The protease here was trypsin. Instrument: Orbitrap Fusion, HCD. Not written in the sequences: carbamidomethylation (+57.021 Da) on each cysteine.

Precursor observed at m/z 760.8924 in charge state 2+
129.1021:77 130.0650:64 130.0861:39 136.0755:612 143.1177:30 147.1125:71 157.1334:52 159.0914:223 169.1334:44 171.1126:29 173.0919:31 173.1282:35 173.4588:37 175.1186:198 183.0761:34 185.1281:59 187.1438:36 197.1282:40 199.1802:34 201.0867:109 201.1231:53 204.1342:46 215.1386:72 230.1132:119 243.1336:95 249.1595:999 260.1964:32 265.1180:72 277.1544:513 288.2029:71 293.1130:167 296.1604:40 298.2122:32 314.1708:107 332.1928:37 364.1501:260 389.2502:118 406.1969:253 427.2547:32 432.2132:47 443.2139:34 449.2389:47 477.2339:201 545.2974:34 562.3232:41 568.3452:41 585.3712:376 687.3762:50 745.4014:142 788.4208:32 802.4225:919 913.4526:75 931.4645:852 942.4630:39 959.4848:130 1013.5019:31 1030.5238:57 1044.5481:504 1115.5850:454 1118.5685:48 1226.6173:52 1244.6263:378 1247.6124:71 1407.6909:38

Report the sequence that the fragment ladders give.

Taking the precursor at m/z 760.8924 with its charge of 2+, we get a neutral mass of 1519.770 Da.

y series (read from the C-terminus; start 19.018, water plus a proton):
y1 175.1186: +156.1008 = R
y2 288.2029: +113.0843 = L/I
y3 389.2502: +101.0473 = T
y5 585.3712: +196.1210 = possibly P + V (order not shown)
y6 745.4014: +160.0302 = C(+57.02)
y7 802.4225: +57.0211 = G
y8 931.4645: +129.0420 = E
y9 1044.5481: +113.0836 = L/I
y10 1115.5850: +71.0369 = A
y11 1244.6263: +129.0413 = E
y12 1407.6909: +163.0646 = Y
MH+ - last y ion: 113.09 = L/I

Here is the b series, read from the N-terminus and starting from a proton (1.007):
b2 277.1544: +276.1471 = possibly L/I + Y (order not shown)
b3 406.1969: +129.0425 = E
b4 477.2339: +71.0370 = A

From these steps alone: LYEALEGC[gap 196.1210]TLR. L stands for leucine or isoleucine, which have the same mass.

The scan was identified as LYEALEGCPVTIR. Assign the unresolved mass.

PV weighs 196.121, for the gap of 196.1210.
Calculated mass 1519.770 Da; observed 1519.770 Da.

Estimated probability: 99%
Assignments: {"a2": 249.1595, "y7": 802.4225, "y8": 931.4645, "immonium Y": 136.0755, "b2": 277.1544, "y9": 1044.5481, "y10": 1115.5850, "y11": 1244.6263, "y5": 585.3712, "int. YEA": 364.1501, "b3": 406.1969, "b4": 477.2339, "y1": 175.1186, "int. YE": 293.1130, "y6": 745.4014, "y3": 389.2502, "int. EA": 201.0867, "int. EAL": 314.1708, "int. LE": 243.1336, "y8-H2O": 913.4526, "int. TI": 215.1386, "int. YE-CO": 265.1180, "y2": 288.2029, "int. AL": 185.1281, "int. VT": 201.1231, "y11-H2O": 1226.6173, "int. AL-CO": 157.1334, "a4": 449.2389, "int. PV-CO": 169.1334, "y5-NH3": 568.3452, "int. PV": 197.1282, "int. EAL-H2O": 296.1604, "y12": 1407.6909, "int. TI-CO": 187.1438, "int. VT-CO": 173.1282, "int. EALE": 443.2139, "int. EA-H2O": 183.0761, "int. EA-CO": 173.0919}